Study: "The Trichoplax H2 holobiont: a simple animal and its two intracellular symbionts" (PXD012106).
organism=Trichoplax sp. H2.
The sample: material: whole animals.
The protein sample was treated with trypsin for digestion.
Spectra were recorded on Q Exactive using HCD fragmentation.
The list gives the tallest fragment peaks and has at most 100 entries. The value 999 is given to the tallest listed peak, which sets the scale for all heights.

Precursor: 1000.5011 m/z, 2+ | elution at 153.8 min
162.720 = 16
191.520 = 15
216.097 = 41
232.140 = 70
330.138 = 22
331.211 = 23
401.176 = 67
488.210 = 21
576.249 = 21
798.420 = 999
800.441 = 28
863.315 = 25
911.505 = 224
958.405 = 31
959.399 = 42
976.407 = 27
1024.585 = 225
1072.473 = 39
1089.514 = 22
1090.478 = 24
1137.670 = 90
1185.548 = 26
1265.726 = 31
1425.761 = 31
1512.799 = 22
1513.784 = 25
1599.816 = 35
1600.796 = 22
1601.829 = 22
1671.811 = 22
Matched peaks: 798.42: y7; 1024.59: y9; 911.51: y8; 1137.67: y10; 232.14: y2; 401.18: b4; 959.40: b9-NH3; 216.10: b2; 1072.47: b10-NH3; 1599.82: y14; 958.41: b9-H2O; 1425.76: y12; 1265.73: y11; 976.41: b9; 1185.55: b11-NH3; 863.32: b8; 331.21: y3; 330.14: b3; 1089.51: b10; 1512.80: y13; 488.21: b5
Best hit: TNNASSC[+57.0215]QIIIPQNQVGR - near certain
Modifications: carbamidomethylation on C7
Elemental formula: C81H138N28O29S
Calculated monoisotopic mass: 1998.9905 Da
Precursor error: -1.4 ppm
Explained intensity: 92%
Order not shown by the fragments: T1-N2, P12-Q15, G17-R18